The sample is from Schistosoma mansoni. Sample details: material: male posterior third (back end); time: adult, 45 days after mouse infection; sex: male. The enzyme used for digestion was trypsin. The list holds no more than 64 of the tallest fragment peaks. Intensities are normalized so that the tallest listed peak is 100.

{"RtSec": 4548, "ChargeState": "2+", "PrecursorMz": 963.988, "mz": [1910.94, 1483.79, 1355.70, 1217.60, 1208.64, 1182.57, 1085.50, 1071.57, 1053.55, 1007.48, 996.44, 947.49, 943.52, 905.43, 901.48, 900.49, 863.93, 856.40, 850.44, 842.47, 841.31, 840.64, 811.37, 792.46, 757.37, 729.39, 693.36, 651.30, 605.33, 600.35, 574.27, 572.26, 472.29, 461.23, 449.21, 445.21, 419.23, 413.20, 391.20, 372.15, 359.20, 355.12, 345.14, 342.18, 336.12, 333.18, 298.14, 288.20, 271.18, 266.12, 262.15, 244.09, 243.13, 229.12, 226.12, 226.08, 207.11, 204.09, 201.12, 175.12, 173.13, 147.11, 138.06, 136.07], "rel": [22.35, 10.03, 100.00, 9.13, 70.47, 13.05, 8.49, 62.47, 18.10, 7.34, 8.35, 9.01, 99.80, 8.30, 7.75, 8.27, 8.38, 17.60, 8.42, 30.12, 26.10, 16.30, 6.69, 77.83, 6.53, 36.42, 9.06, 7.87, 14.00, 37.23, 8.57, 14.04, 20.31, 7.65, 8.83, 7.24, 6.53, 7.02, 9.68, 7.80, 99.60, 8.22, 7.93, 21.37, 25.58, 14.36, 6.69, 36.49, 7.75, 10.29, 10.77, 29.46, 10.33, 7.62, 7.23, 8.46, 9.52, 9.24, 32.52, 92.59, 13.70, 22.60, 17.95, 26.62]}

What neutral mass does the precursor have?
Evaluating 2 × (m/z − 1.00728) gives 1925.961 Da.

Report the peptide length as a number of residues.
Peptide length = 16 residues.

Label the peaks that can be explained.
175.12 is y1 +R; 262.15 is y2 +S; 359.20 is y3 +P; 472.29 is y4 +I; 600.35 is y5 +Q; 729.39 is y6 +E; 842.47 is y7 +I; 943.52 is y8 +T; 1071.57 is y9 +Q; 1208.64 is y10 +H; 1355.70 is y11 +F; 1483.79 is y12 +Q; 863.93 is y14^2 +DQ; 201.12 is b2 +VT; 572.26 is b5 +DQQ; 856.40 is b7 +FH; 1085.50 is b9 +QT; 342.18 is y3-17; 905.43 is y15-18^2; 298.14 is b3-18; 173.13 is a2; 243.13 is int IE; 244.09 is int DQ; 266.12 is int HQ; 345.14 is int TDQ; 372.15 is int DQQ

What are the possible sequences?
#1 VTDQQFHQTIEQIPSR | very strong, 99%

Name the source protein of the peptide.
Uncharacterized protein (A0A5K4FB47), residues 138 to 153.

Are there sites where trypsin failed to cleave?
Zero.

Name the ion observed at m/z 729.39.
m/z 729.39 is labelled y6, which refers to the last 6 residues (EQIPSR), charge 1+.